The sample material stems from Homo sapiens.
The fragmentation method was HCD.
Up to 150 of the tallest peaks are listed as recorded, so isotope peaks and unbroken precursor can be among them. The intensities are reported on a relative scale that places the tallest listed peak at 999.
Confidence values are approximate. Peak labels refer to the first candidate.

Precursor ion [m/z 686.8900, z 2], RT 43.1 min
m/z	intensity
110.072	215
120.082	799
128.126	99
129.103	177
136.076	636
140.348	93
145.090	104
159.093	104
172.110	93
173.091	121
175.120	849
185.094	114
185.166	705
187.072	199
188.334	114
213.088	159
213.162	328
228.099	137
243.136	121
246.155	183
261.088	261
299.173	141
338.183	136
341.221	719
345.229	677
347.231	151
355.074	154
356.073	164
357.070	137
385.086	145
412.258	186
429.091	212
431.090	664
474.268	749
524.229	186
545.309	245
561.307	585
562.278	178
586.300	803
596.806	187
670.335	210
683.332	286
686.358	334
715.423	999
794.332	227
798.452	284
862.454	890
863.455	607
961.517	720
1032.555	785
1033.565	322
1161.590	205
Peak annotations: y1 (175.120), y3 (345.229), y4 (474.268), y7 (715.423), y8 (862.454), y9 (961.517), y10 (1032.555), b2 (213.162), b3 (341.221), b4 (412.258), y8-CH4SO (798.452), a2 (185.166), int EG (187.072), int LE (243.136), int QAV (299.173), y8 isotope (863.455), y10 isotope (1033.565)
ID: VIQAVM[Oxidation]GALEGLR (very strong)
PTMs: oxidation on M6; Molecular formula: C59H105N17O18S; Calculated mass: 1371.7544 Da; Cleavages seen: 8 of 12; Protein: Splicing factor 3B subunit 1 (SF3B1, O75533); Taxon: Homo sapiens; Precursor neutral mass: 1371.765 Da